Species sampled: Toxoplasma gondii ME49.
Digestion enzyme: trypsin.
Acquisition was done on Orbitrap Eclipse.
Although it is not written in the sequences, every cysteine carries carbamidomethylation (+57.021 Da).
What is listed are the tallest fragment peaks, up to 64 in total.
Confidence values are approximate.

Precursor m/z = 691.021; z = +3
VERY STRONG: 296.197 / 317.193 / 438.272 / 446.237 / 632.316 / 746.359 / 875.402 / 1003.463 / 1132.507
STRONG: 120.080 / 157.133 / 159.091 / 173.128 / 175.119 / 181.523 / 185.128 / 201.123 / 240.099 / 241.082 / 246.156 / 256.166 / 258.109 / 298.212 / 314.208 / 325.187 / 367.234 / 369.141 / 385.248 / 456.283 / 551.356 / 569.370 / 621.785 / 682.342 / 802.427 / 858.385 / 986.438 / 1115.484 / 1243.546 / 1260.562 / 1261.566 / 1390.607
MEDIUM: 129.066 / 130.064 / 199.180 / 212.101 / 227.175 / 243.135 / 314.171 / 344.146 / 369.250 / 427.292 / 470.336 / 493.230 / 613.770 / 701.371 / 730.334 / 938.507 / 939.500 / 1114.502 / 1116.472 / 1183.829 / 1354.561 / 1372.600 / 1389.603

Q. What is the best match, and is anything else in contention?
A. LSILAALEQEQENWEAAR
Reliability: confident
Close rivals: none close

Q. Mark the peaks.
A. 175.12 [y1] | 246.16 [y2] | 317.19 [y3] | 446.24 [y4] | 632.32 [y5] | 746.36 [y6] | 875.40 [y7] | 1003.46 [y8] | 1132.51 [y9] | 1260.56 [y10] | 1389.60 [y11] | 201.12 [b2] | 314.21 [b3] | 427.29 [b4] | 569.37 [b6] | 986.44 [y8-NH3] | 493.23 [y8-H2O^2] | 1114.50 [y9-H2O] | 1115.48 [y9-NH3] | 1243.55 [y10-NH3] | 621.79 [y10-H2O^2] | 296.20 [b3-H2O] | 551.36 [b6-H2O] | 173.13 [a2] | 157.13 [int(LA-CO)] | 185.13 [int(LA)] | 199.18 [int(IL-CO)] | 227.18 [int(IL)] | 240.10 [int(EQ-H2O)] | 243.14 [int(LE)] | 256.17 [int(LAA)] | 258.11 [int(EQ)] | 298.21 [int(ILA)] | 314.17 [int(ALE)] | 369.25 [int(ILAA)] | 385.25 [int(SILA)] | 159.09 [imm(W)] | 1261.57 [y10 isotope] | 1390.61 [y11 isotope]